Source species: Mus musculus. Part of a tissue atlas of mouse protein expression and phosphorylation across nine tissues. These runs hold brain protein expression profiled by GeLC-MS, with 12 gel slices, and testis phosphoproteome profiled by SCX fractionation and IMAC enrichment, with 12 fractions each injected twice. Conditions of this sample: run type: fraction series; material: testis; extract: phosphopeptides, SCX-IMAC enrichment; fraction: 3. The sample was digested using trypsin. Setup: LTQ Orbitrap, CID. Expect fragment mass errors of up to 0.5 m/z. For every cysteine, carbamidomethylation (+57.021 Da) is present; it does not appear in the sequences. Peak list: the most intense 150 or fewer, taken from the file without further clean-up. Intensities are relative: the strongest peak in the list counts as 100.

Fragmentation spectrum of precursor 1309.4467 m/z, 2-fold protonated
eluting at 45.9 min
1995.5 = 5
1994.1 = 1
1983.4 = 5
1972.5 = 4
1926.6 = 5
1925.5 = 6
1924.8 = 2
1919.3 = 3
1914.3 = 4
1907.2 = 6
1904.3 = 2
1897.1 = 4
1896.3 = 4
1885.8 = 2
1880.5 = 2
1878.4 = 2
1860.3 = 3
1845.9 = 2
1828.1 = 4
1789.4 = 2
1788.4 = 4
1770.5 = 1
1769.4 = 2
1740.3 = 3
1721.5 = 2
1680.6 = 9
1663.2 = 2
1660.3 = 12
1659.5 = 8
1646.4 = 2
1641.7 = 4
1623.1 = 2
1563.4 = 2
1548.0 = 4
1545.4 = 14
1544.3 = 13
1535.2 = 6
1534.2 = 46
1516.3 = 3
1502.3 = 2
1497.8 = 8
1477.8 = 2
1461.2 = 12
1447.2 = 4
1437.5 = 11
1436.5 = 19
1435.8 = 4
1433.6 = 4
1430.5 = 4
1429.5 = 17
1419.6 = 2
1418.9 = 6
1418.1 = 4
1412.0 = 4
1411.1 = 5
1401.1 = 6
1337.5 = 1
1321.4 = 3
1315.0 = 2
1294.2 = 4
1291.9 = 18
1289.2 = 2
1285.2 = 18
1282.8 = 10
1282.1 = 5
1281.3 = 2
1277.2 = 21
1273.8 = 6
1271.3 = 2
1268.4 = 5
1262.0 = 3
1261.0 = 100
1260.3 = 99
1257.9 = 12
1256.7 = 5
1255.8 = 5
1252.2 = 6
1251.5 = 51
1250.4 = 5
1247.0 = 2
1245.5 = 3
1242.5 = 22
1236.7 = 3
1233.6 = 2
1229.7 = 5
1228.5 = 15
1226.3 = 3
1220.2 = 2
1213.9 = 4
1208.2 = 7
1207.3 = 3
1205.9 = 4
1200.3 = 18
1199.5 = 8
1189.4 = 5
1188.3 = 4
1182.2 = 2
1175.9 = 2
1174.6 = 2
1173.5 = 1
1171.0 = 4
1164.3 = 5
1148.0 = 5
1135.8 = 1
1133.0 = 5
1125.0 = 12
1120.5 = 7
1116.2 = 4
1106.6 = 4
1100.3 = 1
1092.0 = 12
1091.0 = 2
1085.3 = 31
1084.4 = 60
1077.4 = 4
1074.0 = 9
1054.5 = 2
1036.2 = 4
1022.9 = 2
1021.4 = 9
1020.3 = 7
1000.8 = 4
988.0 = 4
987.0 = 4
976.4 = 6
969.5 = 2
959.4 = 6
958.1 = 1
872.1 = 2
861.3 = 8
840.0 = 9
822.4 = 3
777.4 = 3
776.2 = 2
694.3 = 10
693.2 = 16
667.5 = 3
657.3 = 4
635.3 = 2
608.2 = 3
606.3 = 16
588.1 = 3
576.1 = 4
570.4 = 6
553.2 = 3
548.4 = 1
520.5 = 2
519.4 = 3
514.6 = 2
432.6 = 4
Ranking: {"GVDFES[Phospho]DEDDDDDPFM[Oxidation]SSSCPR": "99%"}
Mods: phosphorylation on S6 and oxidation on M16
Molecular formula: C101H145N26O50PS2
Monoisotopic mass: 2616.8782 Da
Share of listed intensity explained: 37%
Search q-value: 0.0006
Measured neutral mass: 2616.879 Da
Residues the ladder does not order: G1-E8, P14-M16, S18-R22
Explained peaks: [(1260.3, "prec-H3PO4++"), (1084.4, "y9+"), (1534.2, "b13+"), (1085.3, "y9+ iso1"), (1436.5, "b13-H3PO4+"), (1429.5, "y12+"), (693.2, "y6+"), (606.3, "y5+"), (1545.4, "y13+ iso1"), (1544.3, "y13+"), (1125.0, "y19-H3PO4++"), (1437.5, "b13-H3PO4+ iso1"), (1680.6, "b15-H3PO4+"), (1659.5, "y14+"), (861.3, "b8-H3PO4+"), (1199.5, "y10+"), (976.4, "b9-H3PO4+"), (1535.2, "b13+ iso1"), (1925.5, "b16+"), (959.4, "b8+"), (1189.4, "b10+"), (1926.6, "b16+ iso1"), (1430.5, "y12+ iso1"), (1321.4, "b12-H3PO4+"), (1516.3, "b13-H2O+")]